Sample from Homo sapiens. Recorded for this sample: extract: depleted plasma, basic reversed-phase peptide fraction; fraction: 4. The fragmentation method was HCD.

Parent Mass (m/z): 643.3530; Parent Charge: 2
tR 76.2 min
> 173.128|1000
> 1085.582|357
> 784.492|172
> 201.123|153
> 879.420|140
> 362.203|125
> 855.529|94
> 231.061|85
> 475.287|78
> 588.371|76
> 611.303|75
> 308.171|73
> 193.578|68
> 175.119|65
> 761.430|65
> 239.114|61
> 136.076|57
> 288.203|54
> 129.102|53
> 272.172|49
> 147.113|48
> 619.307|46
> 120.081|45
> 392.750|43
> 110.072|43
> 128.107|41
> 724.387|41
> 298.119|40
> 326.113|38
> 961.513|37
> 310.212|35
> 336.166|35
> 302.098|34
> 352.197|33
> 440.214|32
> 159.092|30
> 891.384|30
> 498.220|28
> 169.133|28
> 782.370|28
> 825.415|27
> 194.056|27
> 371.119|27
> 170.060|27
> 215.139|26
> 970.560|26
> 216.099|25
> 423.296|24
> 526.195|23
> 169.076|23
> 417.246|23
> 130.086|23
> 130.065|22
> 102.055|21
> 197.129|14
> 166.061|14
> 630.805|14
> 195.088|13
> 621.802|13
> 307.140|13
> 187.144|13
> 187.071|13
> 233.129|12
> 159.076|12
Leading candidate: SIN(+0.98)DAPVLISQK - 0.99
Modified residues: deamidation on N3
Formula: C56H96N14O20
Backbone bonds with an ion: 8 of 11
Residues whose order the peaks leave open: S1-I2, P6-V7, S10-Q11
Peaks accounted for:
* 173.128 = a2+
* 1085.582 = y10+
* 784.492 = y7+
* 201.123 = b2+
* 362.203 = y3+
* 855.529 = y8+
* 231.061 = int N(+0.98)D
* 475.287 = y4+
* 588.371 = y5+
* 129.102 = y1-H2O+
* 147.113 = y1+
* 392.750 = y7++
* 310.212 = int PVL
* 302.098 = int N(+0.98)DA
* 169.133 = int PV-CO
* 970.560 = y9+
* 216.099 = int SQ
* 423.296 = int PVLI
* 130.086 = y1-NH3+
* 197.129 = int PV
* 187.071 = int DA
* 159.076 = int DA-CO